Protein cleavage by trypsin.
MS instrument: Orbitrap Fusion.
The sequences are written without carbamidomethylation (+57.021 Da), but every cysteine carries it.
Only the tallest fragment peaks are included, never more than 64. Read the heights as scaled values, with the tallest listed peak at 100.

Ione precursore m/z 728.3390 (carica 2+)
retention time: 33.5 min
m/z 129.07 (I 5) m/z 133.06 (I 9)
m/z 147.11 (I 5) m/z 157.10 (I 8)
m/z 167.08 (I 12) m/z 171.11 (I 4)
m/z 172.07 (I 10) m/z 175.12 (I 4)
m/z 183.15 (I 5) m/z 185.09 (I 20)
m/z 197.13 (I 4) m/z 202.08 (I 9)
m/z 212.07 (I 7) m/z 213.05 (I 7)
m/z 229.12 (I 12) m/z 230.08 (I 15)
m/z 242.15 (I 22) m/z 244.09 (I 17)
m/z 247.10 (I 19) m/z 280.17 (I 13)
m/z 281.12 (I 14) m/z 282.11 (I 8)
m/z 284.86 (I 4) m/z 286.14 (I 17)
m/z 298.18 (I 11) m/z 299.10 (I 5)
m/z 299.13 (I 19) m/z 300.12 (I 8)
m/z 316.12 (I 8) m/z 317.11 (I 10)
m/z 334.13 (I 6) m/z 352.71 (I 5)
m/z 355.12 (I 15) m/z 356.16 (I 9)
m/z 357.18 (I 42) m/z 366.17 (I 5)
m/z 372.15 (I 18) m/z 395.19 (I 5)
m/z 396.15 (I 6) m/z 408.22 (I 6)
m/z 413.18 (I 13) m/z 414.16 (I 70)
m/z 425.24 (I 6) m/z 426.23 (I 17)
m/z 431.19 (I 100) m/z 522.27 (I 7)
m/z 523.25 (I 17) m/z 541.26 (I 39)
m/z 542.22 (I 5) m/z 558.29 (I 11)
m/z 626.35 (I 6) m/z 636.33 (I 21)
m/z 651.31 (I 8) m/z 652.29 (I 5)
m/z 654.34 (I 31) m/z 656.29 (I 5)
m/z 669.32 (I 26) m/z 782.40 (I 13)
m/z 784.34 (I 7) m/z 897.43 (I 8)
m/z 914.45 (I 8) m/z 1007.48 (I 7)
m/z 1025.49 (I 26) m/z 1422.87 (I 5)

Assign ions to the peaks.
[(129.07, "b2"), (133.06, "y2"), (157.10, "int. PS-CO"), (167.08, "int. PS-H2O"), (171.11, "int. GL"), (172.07, "int. NG"), (185.09, "int. PS"), (202.08, "int. SN"), (229.12, "int. LD"), (230.08, "y3-NH3"), (242.15, "b3"), (244.09, "int. QD"), (247.10, "y3"), (280.17, "int. PSI-H2O"), (281.12, "int. PSN-H2O"), (282.11, "int. DPS-H2O"), (286.14, "int. GLD"), (298.18, "int. PSI"), (299.13, "int. PSN"), (300.12, "int. DPS"), (316.12, "y4-H2O"), (317.11, "y4-NH3"), (334.13, "y4"), (356.16, "int. PSNG"), (357.18, "b4"), (372.15, "int. QDQ"), (413.18, "y5-H2O"), (414.16, "y5-NH3"), (426.23, "int. PSIQ"), (431.19, "y5"), (523.25, "b6-H2O"), (541.26, "b6"), (542.22, "y6-NH3"), (626.35, "a7"), (636.33, "b7-H2O"), (654.34, "b7"), (669.32, "int. PSIQDQ"), (782.40, "b8"), (897.43, "b9"), (1007.48, "b10-H2O"), (1025.49, "b10")]

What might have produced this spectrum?
AGLDPSIQDQPSNGG
How sure: confident

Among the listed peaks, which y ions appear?
y2, y3, y4 and y5.